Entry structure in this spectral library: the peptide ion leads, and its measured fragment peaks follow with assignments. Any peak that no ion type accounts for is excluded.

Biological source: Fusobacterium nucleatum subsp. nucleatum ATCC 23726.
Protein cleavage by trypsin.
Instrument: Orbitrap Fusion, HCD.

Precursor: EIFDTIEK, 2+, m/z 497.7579
102.055 6 a1+
120.081 100 imm. F
129.102 15 y1-H2O+
130.086 10 y1-NH3+
147.113 18 y1+
199.072 2 int. DT-H2O
215.139 78 a2+
217.082 8 int. DT
225.124 5 b2-H2O+
235.108 8 int. FD-CO
243.134 9 b2+
258.145 35 y2-H2O+
263.103 23 int. FD
276.156 32 y2+
312.156 11 int. DTI-H2O
330.167 4 int. DTI
344.182 3 int. TIE
346.141 20 int. FDT-H2O
364.151 27 int. FDT
372.193 2 b3-H2O+
389.241 12 y3+
472.278 3 y4-H2O+
477.236 2 int. IFDT
490.288 25 y4+
587.305 8 y5-H2O+
588.269 2 b5-H2O+
605.315 31 y5+
734.374 3 y6-H2O+
752.384 24 y6+
Probability correct: 0.99

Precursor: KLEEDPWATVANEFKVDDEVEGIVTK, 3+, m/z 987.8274
159.092 35 imm. W
248.161 100 y2+
286.140 52 int. VEG
347.230 69 y3+
353.219 34 b3-H2O+
355.178 30 int. PWA
371.230 45 b3+
517.336 36 y5+
615.300 92 b5+
646.378 28 y6+
898.435 30 b7+
969.467 35 b8+
1070.517 45 b9+
1104.552 59 y10+
1169.583 39 b10+
1174.098 31 y21++
1203.614 56 y11+
1331.707 39 y12+
Probability correct: 0.99

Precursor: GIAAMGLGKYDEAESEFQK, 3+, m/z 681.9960
171.113 88 b2+
175.090 8 int. AM-CO
186.124 53 int. GK
189.070 10 int. MG
203.085 7 int. AM
217.082 11 int. ES
228.135 25 int. GLG
242.151 100 b3+
257.162 21 y2-H2O+
258.146 33 y2-NH3+
260.107 17 int. AMG
275.172 19 y2+
276.135 16 int. FQ
285.193 11 a4+
313.188 24 b4+
331.145 18 int. AAMG
422.241 40 y3+
464.215 8 int. GKYD
551.285 11 y4+
638.317 43 y5+
687.315 8 y11++
715.828 14 y12++
763.364 9 y13-H2O++
767.360 25 y6+
800.881 20 y14++
838.397 29 y7+
866.401 14 y15++
937.437 8 y17++
967.439 22 y8+
1082.466 36 y9+
1228.509 8 y10-NH3+
1245.530 50 y10+
1430.646 18 y12+
Probability correct: 0.99

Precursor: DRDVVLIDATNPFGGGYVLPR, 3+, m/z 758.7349
175.119 14 y1+
199.181 10 int. LI-CO
212.104 11 int. NP
217.134 31 int. PF-CO
227.176 16 int. LI
229.119 13 int. ID
245.129 9 int. PF
255.146 11 y2-NH3+
272.173 27 y2+
300.155 11 int. IDA
385.257 10 y3+
484.325 9 y4+
531.791 10 y10++
585.301 39 b5+
670.391 11 a6+
698.385 74 b6+
761.432 20 y7+
811.468 33 b7+
818.454 100 y8+
926.497 56 b8+
965.521 48 y9+
997.530 16 b9+
1062.575 99 y10+
1080.570 18 b10-H2O+
1098.583 11 b10+
1212.624 33 b11+
Probability correct: 0.99

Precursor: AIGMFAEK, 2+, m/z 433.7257
102.055 6 imm. E
104.053 10 imm. M
120.081 100 imm. F
129.103 43 y1-H2O+
130.087 30 y1-NH3+
147.113 49 y1+
157.134 72 a2+
161.075 4 int. GM-CO
185.129 7 b2+
189.070 10 int. GM
191.118 5 int. FA-CO
201.087 4 int. AE
219.113 8 int. FA
258.145 19 y2-H2O+
276.156 12 y2+
336.138 19 int. GMF
347.193 13 y3+
407.176 6 int. GMFA
494.262 11 y4+
682.323 14 y6+
Probability correct: 0.99